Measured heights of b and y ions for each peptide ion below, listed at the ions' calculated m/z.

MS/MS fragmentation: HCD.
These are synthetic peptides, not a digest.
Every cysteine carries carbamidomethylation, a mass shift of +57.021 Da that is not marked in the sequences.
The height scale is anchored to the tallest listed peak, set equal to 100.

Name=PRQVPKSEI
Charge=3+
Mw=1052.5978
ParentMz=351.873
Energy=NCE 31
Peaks
132.102/24.0 y1 | 191.614/26.0 b3++ | 241.148/10.0 b4++ | 254.161/91.0 b2 | 287.166/3.0 y5++ | 289.674/7.0 b5++ | 353.722/5.0 b6++ | 382.220/100.0 b3 | 397.238/20.0 b7++ | 461.759/10.0 b8++ |
476.271/11.0 y4 | 481.288/80.0 b4 | 573.324/25.0 y5 | 578.341/6.0 b5 | 706.436/16.0 b6

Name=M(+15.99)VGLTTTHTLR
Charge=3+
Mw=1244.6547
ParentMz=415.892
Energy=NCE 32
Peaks
175.119/40.0 y1 | 247.111/18.0 b2 | 263.658/48.0 y4++ | 288.203/23.0 y2 | 304.133/9.0 b3 | 314.182/27.0 y5++ | 364.706/26.0 y6++ | 389.251/100.0 y3 | 415.230/73.0 y7++ | 417.217/2.0 b4 |
471.772/12.0 y8++ | 500.283/29.0 y9++ | 518.264/3.0 b5 | 526.310/87.0 y4 | 536.279/5.0 b10++ | 549.817/4.0 y10++ | 619.312/3.0 b6 | 627.357/76.0 y5 | 728.405/62.0 y6 | 829.453/64.0 y7

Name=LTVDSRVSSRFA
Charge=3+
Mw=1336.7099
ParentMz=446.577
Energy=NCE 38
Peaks
215.139/7.0 b2 | 237.123/5.0 y2 | 411.733/1.0 y7++ | 455.249/100.0 y8++ | 480.257/3.0 y4 | 512.762/15.0 y9++ | 562.296/25.0 y10++ | 567.289/12.0 y5 | 612.820/39.0 y11++ | 666.357/11.0 y6

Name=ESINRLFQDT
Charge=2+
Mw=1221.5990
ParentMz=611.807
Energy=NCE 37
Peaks
120.066/80.2 y1 | 217.082/100.0 b2 | 235.092/38.4 y2 | 330.166/2.3 b3 | 363.151/10.5 y3 | 510.219/2.3 y4 | 600.310/74.4 b5 | 713.394/38.4 b6 | 779.405/12.8 y6 | 860.462/45.3 b7 |
893.448/46.5 y7 | 988.521/25.6 b8 | 1006.532/26.7 y8 | 1093.564/11.6 y9 | 1103.548/15.1 b9

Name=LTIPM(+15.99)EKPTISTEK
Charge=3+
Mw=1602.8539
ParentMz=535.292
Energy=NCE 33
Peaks
147.113/6.0 y1 | 215.139/14.0 b2 | 276.155/2.0 y2 | 377.203/2.0 y3 | 388.213/1.0 y7++ | 464.235/6.0 y4 | 577.319/2.0 y5 | 590.300/9.0 y10++ | 638.826/100.0 y11++ | 678.367/1.0 y6 |
695.368/12.0 y12++ | 745.892/4.0 y13++ | 775.420/18.0 y7 | 903.515/4.0 y8 | 1032.557/5.0 y9 | 1179.593/2.0 y10 | 1276.645/3.0 y11

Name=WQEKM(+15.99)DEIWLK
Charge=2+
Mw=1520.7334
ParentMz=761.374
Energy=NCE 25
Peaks
147.113/66.7 y1 | 260.197/66.7 y2 | 315.145/66.7 b2 | 446.276/66.7 y3 | 631.779/33.3 b9++ | 950.465/33.3 y7 | 1076.472/66.7 b8 | 1078.560/33.3 y8 | 1207.603/100.0 y9 | 1262.551/66.7 b9

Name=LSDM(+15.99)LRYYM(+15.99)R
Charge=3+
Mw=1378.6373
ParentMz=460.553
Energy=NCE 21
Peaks
201.123/6.0 b2 | 459.237/1.0 y6++ | 532.754/3.0 y7++ | 590.268/38.0 y8++ | 633.784/100.0 y9++

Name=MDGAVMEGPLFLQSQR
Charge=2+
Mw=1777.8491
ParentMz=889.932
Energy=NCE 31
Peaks
175.119/15.0 y1 | 247.075/10.0 b2 | 304.096/40.0 b3 | 375.133/35.0 b4 | 390.210/10.0 y3 | 474.202/10.0 b5 | 518.268/15.0 y4 | 631.352/20.0 y5 | 778.421/15.0 y6 | 988.557/40.0 y8 |
1045.579/100.0 y9 | 1174.621/50.0 y10 | 1305.662/70.0 y11 | 1404.730/20.0 y12

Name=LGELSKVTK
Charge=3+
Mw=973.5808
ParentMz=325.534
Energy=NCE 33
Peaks
147.113/100.0 y1 | 171.113/16.0 b2 | 248.160/73.4 y2 | 281.682/6.4 y5++ | 300.155/14.9 b3 | 338.224/18.1 y6++ | 347.229/50.0 y3 | 431.256/7.4 y8++ | 475.324/24.5 y4 | 562.356/94.7 y5 |
675.440/60.6 y6

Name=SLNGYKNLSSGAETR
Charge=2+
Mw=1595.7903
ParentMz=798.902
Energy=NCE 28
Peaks
201.123/16.7 b2 | 276.167/50.0 y2 | 620.300/16.7 y6 | 641.823/33.3 y12++ | 698.844/50.0 y13++ | 707.332/66.7 y7 | 777.389/33.3 b7 | 820.416/33.3 y8 | 934.459/100.0 y9 | 1062.554/66.7 y10 |
1282.639/16.7 y12

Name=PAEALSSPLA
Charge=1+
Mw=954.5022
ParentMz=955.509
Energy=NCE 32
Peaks
169.097/16.0 b2 | 298.140/59.0 b3 | 300.192/32.0 y3 | 369.177/100.0 b4 | 387.224/9.0 y4 | 482.261/39.0 b5 | 569.293/19.0 b6 | 656.325/15.0 b7 | 753.378/5.0 b8 | 866.462/4.0 b9

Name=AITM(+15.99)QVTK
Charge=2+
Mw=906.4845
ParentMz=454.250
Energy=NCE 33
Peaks
147.113/26.8 y1 | 185.128/24.4 b2 | 248.160/24.4 y2 | 286.176/4.9 b3 | 347.229/12.2 y3 | 362.189/9.8 y6++ | 475.287/19.5 y4 | 622.323/17.1 y5 | 723.371/100.0 y6

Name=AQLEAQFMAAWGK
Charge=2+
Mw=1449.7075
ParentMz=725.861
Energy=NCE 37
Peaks
147.113/8.0 y1 | 200.103/100.0 b2 | 204.134/31.0 y2 | 313.187/18.0 b3 | 390.214/40.0 y3 | 442.230/7.0 b4 | 461.251/29.0 y4 | 513.267/1.0 b5 | 532.288/20.0 y5 | 663.328/16.0 y6 |
810.397/17.0 y7 | 938.455/6.0 y8 | 1009.492/13.0 y9 | 1138.535/7.0 y10 | 1251.619/6.0 y11